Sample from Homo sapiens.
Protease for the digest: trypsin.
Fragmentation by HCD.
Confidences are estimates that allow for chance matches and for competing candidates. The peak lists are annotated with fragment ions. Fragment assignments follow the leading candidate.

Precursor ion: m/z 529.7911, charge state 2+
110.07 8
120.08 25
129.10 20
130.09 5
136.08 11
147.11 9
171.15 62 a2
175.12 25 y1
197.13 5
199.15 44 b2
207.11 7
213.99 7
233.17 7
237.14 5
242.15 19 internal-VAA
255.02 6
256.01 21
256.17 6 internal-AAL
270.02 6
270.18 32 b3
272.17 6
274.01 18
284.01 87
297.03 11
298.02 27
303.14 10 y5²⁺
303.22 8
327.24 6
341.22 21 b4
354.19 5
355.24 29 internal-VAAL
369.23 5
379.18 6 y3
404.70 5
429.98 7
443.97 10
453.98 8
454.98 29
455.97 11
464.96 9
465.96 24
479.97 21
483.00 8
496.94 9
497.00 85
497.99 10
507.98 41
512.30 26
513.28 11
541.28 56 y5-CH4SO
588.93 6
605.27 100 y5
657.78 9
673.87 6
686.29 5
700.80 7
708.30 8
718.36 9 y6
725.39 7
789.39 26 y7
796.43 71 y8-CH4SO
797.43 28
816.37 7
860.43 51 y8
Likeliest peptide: VVAALPEGM(ox)R (prob. 99%)
PTMs: oxidation on M9
Chemical formula: C45H79N13O14S
Theoretical neutral mass: 1057.5590 Da
Bond coverage: 6 of 9
Protein match: Melanoma inhibitory activity protein 2 (MIA2, Q96PC5)
Species: Homo sapiens
Precursor neutral mass: 1057.568 Da